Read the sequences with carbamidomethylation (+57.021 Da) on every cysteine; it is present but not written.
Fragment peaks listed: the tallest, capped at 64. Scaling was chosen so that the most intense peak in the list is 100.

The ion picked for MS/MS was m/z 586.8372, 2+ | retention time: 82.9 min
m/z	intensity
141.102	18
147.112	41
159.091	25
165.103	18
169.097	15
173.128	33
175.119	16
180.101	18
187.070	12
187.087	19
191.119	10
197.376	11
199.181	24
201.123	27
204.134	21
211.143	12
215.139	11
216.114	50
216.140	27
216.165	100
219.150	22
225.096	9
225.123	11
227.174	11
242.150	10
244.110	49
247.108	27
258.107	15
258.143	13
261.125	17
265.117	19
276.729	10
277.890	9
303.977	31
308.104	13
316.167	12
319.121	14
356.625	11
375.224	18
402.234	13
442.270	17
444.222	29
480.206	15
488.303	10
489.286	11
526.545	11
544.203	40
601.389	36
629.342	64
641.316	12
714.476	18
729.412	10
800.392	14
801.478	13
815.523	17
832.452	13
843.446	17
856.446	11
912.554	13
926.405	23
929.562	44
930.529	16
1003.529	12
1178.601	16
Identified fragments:
147.112: y1+
159.091: imm W
216.114: a2+
244.110: b2+
258.143: y2-H2O+
375.224: y3+
488.303: y4+
601.389: y5+
714.476: y6+
815.523: y7+
929.562: y8+
Likeliest peptide: GWNTILIVEK
ID confidence: very high
Monoisotopic mass: 1171.6601 Da
Error: -0.2 ppm
Intensity explained: 24%
Cleavages seen: 7 of 9
Order taken from the database: G1-W2, V8-E9

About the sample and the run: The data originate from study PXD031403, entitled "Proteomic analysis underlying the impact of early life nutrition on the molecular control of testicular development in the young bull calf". The sample was prepared from Bos taurus. The sample: material: testes parenchyma. The digest was prepared with trypsin. Instrument and fragmentation method: Q Exactive, HCD.